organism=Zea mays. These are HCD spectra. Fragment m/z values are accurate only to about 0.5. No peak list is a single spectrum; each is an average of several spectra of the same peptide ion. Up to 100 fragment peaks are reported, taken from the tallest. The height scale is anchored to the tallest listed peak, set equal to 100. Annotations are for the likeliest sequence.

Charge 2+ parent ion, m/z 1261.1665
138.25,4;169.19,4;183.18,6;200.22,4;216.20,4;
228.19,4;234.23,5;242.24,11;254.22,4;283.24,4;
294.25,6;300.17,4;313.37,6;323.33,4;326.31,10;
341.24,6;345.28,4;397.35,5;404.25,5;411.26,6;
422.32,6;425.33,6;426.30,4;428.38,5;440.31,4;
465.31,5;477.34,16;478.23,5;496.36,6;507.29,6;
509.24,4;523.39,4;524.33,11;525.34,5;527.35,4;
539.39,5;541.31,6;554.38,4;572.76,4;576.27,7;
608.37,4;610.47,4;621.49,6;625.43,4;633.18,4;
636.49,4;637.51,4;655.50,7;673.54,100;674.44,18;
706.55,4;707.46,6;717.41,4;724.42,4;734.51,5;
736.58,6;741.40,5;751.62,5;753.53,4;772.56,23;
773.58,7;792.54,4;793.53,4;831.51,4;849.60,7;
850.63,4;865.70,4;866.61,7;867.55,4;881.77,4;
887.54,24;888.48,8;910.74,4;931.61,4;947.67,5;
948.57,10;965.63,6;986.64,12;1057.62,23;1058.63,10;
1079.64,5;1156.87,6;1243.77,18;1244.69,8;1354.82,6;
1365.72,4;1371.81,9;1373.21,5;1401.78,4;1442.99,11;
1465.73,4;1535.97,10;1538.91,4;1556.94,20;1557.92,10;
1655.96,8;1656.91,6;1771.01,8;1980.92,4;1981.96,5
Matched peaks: 234.23 y2 +SK, 477.34 y5 +GSV, 576.27 y6 +V, 673.54 y7 +P, 772.56 y8 +V, 887.54 y9 +D, 986.64 y10 +V, 1057.62 y11 +A, 1156.87 y12 +V, 1243.77 y13 +S, 1371.81 y14 +Q, 1442.99 y15 +A, 1556.94 y16 +N, 1655.96 y17 +V, 1771.01 y18 +D, 242.24 b2 +LQ, 313.37 b3 +A, 541.31 b5 +NN, 751.62 b7 +PI, 866.61 b8 +D, 965.63 b9 +V, 1079.64 b10 +N, 1365.72 b13 +AQS, 1535.97 b15 +VA, 216.20 y2-H2O, 655.50 y7-H2O, 1354.82 y14-NH3, 1538.91 y16-H2O, 523.39 b5-H2O, 524.33 b5-NH3, 621.49 b6-NH3, 734.51 b7-NH3, 849.60 b8-NH3, 947.67 b9-H2O, 948.57 b9-NH3, 610.47 a6, 478.23 y5+i, 525.34 b5-NH3+i, 674.44 y7+i, 773.58 y8+i, 850.63 b8-NH3+i, 867.55 b8+i, 888.48 y9+i, 1058.63 y11+i, 1244.69 y13+i, 1557.92 y16+i, 1656.91 y17+i
Possible identities:
1. LQANNPIDVNAQSVAVDVPVGSVSK: confident
Modified residues: none
Elemental formula: C108H181N31O38
Order not fixed by the main ion series: L1-Q2, P6-I7, G21-V23, S24-K25